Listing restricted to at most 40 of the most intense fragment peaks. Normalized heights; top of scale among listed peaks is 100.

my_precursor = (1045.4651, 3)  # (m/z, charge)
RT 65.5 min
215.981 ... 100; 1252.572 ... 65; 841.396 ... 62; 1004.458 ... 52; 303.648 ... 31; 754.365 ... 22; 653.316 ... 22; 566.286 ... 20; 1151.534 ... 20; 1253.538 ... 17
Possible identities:
#1 QMTNKEASTGFVNDGNGMTFYSTSGYQAK - good
PTMs: none
Theoretical neutral mass: 3133.3757 Da
Error: -0.7 ppm
Intensity explained: 64%
Cleavages seen: 7 of 28
Protein match: Glucosyltransferase-S (gtfD, P49331)
Location: 1088-1116
Taxon: Streptococcus mutans
Observed mass: 3133.373 Da
Order not shown by the fragments: Q1-M18, G25-K29
Ions assigned: 1252.57 is y11; 841.40 is y8; 1004.46 is y9; 754.37 is y7; 653.32 is y6; 566.29 is y5; 1151.53 is y10

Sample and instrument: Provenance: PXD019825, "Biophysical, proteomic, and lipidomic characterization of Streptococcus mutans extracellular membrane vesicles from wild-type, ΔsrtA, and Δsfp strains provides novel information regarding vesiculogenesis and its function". Biological source: Streptococcus mutans serotype C. Recorded for this sample: material: cytoplasmic membrane; medium: Terleckyj defined medium; genotype: srtA deletion. Protease: trypsin. Source instrument: Q Exactive HF.